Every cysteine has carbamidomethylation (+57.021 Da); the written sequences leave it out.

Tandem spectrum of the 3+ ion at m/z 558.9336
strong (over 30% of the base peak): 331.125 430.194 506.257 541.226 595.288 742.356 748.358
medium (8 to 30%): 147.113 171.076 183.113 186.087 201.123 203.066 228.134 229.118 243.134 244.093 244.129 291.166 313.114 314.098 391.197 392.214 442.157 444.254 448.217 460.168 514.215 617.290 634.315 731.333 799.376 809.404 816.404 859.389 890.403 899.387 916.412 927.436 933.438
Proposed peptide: KDFGFFGQNQNTGSK (99%)
Monoisotopic mass: 1673.7798 Da | Precursor error: -0.5 ppm | Bonds covered: 12 of 14 | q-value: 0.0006 | Measured neutral mass: 1673.779 Da | Peptide ends: one end was not made by the enzyme
Fragment annotation: 147.113 -> y1; 186.087 -> int(GQ); 244.129 -> b2; 291.166 -> y3; 391.197 -> b3; 392.214 -> y4; 430.194 -> y8-NH3^2; 448.217 -> b4; 506.257 -> y5; 595.288 -> b5; 617.290 -> y6-NH3; 634.315 -> y6; 731.333 -> y7-NH3; 742.356 -> b6; 748.358 -> y7; 799.376 -> b7; 859.389 -> y8-NH3; 916.412 -> y9-NH3; 927.436 -> b8; 933.438 -> y9

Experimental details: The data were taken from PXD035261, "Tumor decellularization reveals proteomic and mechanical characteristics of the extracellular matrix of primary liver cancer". Sample origin: Homo sapiens. Cleaved with trypsin. Instrument = Orbitrap Fusion Lumos; fragmentation = HCD.